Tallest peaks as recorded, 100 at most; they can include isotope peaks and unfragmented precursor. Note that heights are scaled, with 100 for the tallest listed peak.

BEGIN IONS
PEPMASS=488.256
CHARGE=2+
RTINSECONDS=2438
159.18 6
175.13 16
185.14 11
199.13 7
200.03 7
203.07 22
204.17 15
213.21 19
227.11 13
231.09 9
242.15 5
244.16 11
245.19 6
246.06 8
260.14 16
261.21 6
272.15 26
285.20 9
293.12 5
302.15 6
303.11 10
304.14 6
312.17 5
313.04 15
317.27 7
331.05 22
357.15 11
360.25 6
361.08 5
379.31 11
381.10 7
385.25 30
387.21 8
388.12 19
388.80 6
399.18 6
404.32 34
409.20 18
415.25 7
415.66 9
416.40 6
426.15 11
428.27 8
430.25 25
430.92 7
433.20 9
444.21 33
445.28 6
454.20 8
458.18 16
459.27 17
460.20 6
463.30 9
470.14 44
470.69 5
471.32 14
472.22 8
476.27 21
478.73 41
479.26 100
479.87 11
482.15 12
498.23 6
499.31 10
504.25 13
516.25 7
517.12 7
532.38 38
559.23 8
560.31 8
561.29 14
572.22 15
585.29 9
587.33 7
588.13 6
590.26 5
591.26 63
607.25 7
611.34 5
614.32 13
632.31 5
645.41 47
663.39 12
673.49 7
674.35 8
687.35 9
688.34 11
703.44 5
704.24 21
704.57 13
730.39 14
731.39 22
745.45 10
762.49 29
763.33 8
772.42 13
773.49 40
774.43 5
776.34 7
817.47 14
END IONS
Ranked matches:
1. SDGALQSLGK | 0.99
Source protein: Uncharacterized protein (AB1Y20_006028, A0AB34J3F0) | Protein positions: 58-67 | Organism: Prymnesium parvum | Measured neutral mass: 974.497 Da | Stretches of unproven order: S1-D2, G9-K10
Annotation:
mz,ion
204.17,y2
317.27,y3
404.32,y4
532.38,y5
645.41,y6
773.49,y8
203.07,b2
260.14,b3
331.05,b4
444.21,b5
572.22,b6
772.42,b8
185.14,b2-H2O
242.15,b3-H2O
175.13,a2
303.11,a4
479.26,p-H2O 2+
445.28,b5 isotope
774.43,y8 isotope

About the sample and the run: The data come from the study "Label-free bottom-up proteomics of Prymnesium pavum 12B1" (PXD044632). Sample organism: Prymnesium parvum. Recorded for this sample: strain: 12B1; material: lyophilized cell pellet; extract: tryptic peptides (urea/SDS lysate). Proteins were proteolysed with trypsin. The spectra come from Orbitrap Fusion, and fragmentation was by CID. Fragments were measured at unit resolution, so match them within 0.5 m/z.